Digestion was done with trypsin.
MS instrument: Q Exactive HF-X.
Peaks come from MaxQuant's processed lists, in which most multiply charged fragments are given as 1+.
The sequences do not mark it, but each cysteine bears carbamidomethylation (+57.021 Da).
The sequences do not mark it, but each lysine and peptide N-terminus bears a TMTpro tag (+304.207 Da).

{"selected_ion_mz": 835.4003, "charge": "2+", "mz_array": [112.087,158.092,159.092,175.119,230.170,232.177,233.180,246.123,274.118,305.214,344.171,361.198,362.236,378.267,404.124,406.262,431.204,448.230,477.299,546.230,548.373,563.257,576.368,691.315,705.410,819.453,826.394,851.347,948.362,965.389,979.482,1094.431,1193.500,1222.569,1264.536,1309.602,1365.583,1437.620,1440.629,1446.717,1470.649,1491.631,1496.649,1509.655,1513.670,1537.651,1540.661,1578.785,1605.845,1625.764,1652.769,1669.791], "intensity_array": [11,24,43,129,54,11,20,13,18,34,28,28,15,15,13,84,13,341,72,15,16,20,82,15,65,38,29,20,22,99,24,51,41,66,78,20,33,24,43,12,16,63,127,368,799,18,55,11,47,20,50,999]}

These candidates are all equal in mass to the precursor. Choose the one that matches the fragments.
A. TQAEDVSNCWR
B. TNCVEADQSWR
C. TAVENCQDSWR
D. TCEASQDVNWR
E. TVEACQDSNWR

C, namely TAVENCQDSWR. How many b and y ions does each candidate match? 5 for A, 9 for B, 18 for C, 5 for D and 7 for E.

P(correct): 99%
Fragment ions:
mz,ion
112.087,imm R-NH3
158.092,y1-NH3
159.092,imm W
175.119,y1
305.214,tag ion
344.171,y2-NH3
361.198,y2
378.267,a1
404.124,internal ENC
406.262,b1
431.204,y3-NH3
448.230,y3
477.299,b2
546.230,y4-NH3
548.373,a3
563.257,y4
576.368,b3
691.315,y5
705.410,b4
819.453,b5
826.394,parent-H2O 2+
851.347,y6
948.362,y7-NH3
965.389,y7
979.482,b6
1094.431,y8
1193.500,y9
1222.569,b8
1264.536,y10
1309.602,b9
1669.791,parent